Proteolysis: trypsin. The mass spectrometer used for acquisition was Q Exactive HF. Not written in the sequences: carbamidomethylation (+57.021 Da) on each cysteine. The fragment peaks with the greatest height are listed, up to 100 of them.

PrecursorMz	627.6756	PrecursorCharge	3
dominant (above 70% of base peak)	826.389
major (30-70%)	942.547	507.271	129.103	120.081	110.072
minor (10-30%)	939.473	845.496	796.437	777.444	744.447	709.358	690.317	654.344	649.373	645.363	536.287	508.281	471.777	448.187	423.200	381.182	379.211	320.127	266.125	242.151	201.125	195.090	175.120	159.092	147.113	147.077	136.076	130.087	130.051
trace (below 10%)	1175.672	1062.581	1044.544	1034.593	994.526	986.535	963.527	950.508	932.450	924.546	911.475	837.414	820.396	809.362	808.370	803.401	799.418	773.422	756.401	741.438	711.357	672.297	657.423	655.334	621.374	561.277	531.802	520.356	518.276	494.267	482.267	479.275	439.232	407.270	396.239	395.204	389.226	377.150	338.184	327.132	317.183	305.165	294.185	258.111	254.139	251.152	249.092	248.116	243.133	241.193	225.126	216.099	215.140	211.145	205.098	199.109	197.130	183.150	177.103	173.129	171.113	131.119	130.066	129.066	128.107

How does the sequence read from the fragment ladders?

The precursor has m/z 627.6756 and charge 3+, which gives a neutral mass of 1880.005 Da.

y series, read from the C-terminus, beginning at water plus a proton (19.018):
y1 147.113: +128.095 = K
y2 294.185: +147.072 = F
y3 407.270: +113.085 = L/I
y4 520.356: +113.086 = L/I
y5 657.423: +137.067 = H
y6 744.447: +87.024 = S
y7 845.496: +101.049 = T
y8 942.547: +97.051 = P
Final y -> MH+: 938.47 = an unassigned stretch

b series, N-terminal end first, starting from the mass of a proton (1.007):
b2 195.090: +194.083 = a gap consistent with G + H
b3 266.125: +71.035 = A
b4 379.211: +113.086 = L/I
b5 507.271: +128.060 = Q
b6 654.344: +147.073 = F
b7 711.357: +57.013 = G
b8 826.389: +115.032 = D
b9 939.473: +113.084 = L/I

Result: (194.083 Da)ALQFGDLPTSHLLFK, incomplete where a mass is shown. Mass does not tell L from I, so L stands for either.

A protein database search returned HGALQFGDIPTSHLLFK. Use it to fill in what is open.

The gap of 194.083 is HG, calculated 194.080.
Whole peptide: calculated 1879.994 Da, measured 1880.005.

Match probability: 99%
Fragment ions: 110.072 [imm(H)], 120.081 [imm(F)], 129.066 [int GA], 129.103 [y1-H2O], 130.087 [y1-NH3], 147.113 [y1], 171.113 [int PT-CO], 177.103 [int FG-CO], 183.150 [int IP-CO], 195.090 [b2], 199.109 [int PT], 205.098 [int FG], 211.145 [int IP], 242.151 [int LQ], 248.116 [b3-H2O], 251.152 [int HL], 254.139 [b5(2+)], 266.125 [b3], 294.185 [y2], 320.127 [int FGD], 338.184 [int SHL], 379.211 [b4], 407.270 [y3], 423.200 [int PTSH], 439.232 [int TSHL], 448.187 [int QFGD], 471.777 [y8(2+)], 479.275 [a5], 507.271 [b5], 520.356 [y4], 536.287 [int PTSHL], 649.373 [int PTSHLL], 654.344 [b6], 657.423 [y5], 711.357 [b7], 744.447 [y6], 808.370 [b8-H2O], 809.362 [b8-NH3], 826.389 [b8], 845.496 [y7], 911.475 [a9], 924.546 [y8-H2O], 939.473 [b9], 942.547 [y8]